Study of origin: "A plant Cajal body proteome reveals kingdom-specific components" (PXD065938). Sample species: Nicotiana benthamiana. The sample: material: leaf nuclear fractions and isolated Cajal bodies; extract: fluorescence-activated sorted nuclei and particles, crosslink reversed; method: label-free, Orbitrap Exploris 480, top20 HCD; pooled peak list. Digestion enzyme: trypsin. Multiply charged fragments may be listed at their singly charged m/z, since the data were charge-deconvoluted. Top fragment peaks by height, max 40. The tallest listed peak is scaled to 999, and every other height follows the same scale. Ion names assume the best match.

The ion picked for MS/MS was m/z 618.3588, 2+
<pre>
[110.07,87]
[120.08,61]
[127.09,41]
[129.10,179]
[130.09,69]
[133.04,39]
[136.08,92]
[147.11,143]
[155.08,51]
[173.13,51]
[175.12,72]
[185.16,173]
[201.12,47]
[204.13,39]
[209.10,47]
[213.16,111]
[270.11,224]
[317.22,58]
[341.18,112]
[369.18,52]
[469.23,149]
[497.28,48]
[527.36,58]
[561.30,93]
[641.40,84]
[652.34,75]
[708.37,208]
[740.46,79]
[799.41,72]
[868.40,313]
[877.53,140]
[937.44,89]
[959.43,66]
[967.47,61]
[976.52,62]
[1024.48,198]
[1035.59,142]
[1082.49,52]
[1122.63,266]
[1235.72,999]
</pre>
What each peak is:
- immonium H, 110.07
- y1-H2O, 129.10
- y1-NH3, 130.09
- y1, 147.11
- a2, 173.13
- b2, 201.12
- y3, 317.22
- b4-H2O, 341.18
- y5, 527.36
- y6, 641.40
- y7, 740.46
- y8, 877.53
- b10, 976.52
- y10, 1035.59
- y11, 1122.63
Best candidate: ISGTHVNPLGLK
Assignment confidence: very strong
Next best: none
Mods: none
Formula: C55H94N16O16
Calculated monoisotopic mass: 1234.7034 Da
Precursor mass error: -0.3 ppm
Intensity explained: 32%
Bond coverage: 9 of 11
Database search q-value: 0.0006